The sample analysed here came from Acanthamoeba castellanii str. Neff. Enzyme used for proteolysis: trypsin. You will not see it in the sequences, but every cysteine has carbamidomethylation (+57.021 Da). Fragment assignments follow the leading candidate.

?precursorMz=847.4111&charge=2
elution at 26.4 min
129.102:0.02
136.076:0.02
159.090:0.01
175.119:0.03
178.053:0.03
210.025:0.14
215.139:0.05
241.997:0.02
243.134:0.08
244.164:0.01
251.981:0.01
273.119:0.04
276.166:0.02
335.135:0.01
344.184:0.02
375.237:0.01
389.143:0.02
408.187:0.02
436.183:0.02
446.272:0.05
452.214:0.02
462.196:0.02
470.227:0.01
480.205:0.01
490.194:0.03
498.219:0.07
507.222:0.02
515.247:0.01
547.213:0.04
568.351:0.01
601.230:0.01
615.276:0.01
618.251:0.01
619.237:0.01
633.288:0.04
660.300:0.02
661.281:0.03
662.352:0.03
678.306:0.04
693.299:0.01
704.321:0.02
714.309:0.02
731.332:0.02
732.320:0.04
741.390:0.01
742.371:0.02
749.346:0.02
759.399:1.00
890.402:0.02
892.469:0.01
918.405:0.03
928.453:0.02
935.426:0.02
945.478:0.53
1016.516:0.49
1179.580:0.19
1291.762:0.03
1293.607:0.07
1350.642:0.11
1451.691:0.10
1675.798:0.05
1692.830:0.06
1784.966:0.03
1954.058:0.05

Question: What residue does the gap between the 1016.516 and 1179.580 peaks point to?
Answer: Difference 163.064, in line with tyrosine (Y) (residue mass 163.063).

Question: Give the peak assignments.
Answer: 136.076 [immonium Y] | 159.090 [immonium W] | 175.119 [y1] | 215.139 [a2] | 243.134 [b2] | 273.119 [internal TGN] | 276.166 [y2] | 335.135 [internal GNY] | 344.184 [b3] | 375.237 [y3] | 436.183 [internal TGNY] | 446.272 [y4] | 498.219 [b5-NH3] | 515.247 [b5] | 660.300 [b6-H2O] | 661.281 [b6-NH3] | 662.352 [y6] | 678.306 [b6] | 731.332 [b7-H2O] | 732.320 [b7-NH3] | 741.390 [y7-H2O] | 742.371 [y7-NH3] | 749.346 [b7] | 759.399 [y7] | 918.405 [b8-NH3] | 928.453 [y8-NH3] | 935.426 [b8] | 945.478 [y8] | 1016.516 [y9] | 1179.580 [y10] | 1350.642 [y12] | 1451.691 [y13]

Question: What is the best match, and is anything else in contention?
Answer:
1) LETGNYAWPSEAVTR, 99%